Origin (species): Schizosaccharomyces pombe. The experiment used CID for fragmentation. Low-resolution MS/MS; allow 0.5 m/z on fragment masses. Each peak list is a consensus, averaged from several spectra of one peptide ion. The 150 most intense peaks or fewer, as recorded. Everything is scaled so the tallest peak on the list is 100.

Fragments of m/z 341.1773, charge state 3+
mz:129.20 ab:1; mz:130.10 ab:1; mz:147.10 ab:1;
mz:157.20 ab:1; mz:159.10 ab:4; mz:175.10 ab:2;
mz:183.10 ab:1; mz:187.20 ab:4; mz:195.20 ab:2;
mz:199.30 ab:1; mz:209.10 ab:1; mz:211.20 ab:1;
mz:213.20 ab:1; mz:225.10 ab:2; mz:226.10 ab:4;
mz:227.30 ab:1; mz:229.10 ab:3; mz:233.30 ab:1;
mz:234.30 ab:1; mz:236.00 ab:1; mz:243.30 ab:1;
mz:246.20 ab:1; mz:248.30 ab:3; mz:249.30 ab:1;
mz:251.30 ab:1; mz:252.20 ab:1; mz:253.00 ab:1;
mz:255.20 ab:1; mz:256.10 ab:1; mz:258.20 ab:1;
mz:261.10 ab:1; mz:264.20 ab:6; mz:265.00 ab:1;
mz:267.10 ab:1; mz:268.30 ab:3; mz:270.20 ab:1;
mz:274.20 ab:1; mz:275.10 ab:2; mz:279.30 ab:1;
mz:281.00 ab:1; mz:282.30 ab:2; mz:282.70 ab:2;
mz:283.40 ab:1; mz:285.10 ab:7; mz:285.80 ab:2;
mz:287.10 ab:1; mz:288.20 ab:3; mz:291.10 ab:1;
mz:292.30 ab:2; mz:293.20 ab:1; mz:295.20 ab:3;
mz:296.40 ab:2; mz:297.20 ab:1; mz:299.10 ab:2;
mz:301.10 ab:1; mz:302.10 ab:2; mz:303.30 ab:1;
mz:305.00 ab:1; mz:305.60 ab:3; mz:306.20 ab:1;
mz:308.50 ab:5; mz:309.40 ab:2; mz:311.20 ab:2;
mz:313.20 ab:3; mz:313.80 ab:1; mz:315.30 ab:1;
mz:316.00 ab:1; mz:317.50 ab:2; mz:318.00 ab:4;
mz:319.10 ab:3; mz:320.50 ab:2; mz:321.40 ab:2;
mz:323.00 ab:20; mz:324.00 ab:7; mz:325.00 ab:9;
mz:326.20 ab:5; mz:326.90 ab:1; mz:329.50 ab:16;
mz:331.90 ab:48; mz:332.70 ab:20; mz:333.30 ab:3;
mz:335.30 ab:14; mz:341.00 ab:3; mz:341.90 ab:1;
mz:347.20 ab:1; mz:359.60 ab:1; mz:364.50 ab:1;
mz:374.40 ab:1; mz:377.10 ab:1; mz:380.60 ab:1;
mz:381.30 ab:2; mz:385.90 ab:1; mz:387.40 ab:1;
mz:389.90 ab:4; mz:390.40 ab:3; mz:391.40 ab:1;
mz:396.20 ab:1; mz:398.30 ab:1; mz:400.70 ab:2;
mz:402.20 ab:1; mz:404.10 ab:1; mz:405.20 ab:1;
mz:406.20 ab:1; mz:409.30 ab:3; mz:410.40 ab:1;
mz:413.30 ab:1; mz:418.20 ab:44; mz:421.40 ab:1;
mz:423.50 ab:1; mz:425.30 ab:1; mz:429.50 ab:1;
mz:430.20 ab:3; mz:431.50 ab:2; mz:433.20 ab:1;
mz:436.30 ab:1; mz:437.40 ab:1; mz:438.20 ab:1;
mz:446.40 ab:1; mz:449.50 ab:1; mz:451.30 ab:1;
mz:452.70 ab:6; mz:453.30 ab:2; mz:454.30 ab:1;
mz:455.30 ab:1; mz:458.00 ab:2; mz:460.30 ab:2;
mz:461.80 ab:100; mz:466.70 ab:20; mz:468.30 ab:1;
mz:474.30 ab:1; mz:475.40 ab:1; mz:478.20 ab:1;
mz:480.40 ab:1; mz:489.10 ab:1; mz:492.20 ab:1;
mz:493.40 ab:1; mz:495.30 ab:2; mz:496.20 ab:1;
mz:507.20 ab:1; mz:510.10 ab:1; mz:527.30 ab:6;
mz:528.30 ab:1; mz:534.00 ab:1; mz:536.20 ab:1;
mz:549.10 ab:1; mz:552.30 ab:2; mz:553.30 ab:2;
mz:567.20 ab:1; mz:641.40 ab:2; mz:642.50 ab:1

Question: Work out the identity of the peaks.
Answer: 175.10: y(1) +R; 333.30: y(3) +SA; 430.20: y(4) +P; 527.30: y(5) +P; 641.40: y(6) +N; 418.20: y(8)(2+) +GH; 461.80: y(9)(2+) +S; 187.20: b(2) +VS; 495.30: b(5) +GHN; 159.10: a(2); 335.30: p-18(3+); 496.20: b(5) 13C; 528.30: y(5) 13C; 642.50: y(6) 13C

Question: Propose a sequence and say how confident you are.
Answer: VSGHNPPSAR
Est. probability: 99%